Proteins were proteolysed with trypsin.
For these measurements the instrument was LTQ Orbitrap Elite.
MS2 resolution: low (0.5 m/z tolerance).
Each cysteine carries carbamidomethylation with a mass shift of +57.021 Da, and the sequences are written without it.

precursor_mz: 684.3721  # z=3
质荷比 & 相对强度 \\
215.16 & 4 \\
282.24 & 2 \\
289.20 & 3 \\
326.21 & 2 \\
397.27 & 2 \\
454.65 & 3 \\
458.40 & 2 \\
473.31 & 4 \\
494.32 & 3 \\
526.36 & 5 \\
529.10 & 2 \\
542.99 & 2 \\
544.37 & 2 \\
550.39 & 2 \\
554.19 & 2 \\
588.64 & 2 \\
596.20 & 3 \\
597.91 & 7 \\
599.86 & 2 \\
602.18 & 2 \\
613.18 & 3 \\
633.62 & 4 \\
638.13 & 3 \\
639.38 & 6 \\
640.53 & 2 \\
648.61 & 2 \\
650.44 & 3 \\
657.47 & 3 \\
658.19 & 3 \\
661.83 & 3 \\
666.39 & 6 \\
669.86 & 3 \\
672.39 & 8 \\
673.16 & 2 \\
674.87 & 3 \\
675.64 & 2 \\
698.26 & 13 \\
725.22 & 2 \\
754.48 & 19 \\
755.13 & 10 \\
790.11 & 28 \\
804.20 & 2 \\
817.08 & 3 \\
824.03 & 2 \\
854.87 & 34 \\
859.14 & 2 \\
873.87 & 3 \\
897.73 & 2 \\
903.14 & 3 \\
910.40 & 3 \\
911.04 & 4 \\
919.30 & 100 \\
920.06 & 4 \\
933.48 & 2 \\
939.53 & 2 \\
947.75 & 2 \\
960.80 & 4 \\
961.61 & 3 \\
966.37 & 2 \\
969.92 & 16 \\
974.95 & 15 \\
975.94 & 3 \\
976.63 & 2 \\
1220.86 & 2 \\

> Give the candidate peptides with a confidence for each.
LTEEAIEAALLCVLVHNR, high

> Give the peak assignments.
- 215.16: b2
- 289.20: y2
- 326.21: b3-H2O
- 473.31: b4
- 597.91: y10 2+
- 633.62: y11 2+
- 639.38: b6-H2O
- 640.53: b6-H2O M+1
- 657.47: b6
- 698.26: y12 2+ or b13-H2O 2+
- 754.48: y13 2+
- 790.11: y14 2+
- 854.87: y15 2+
- 919.30: y16 2+
- 969.92: y17 2+

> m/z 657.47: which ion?
Assignment for m/z 657.47: b6, i.e. the first 6 residues (LTEEAI), charge 1+.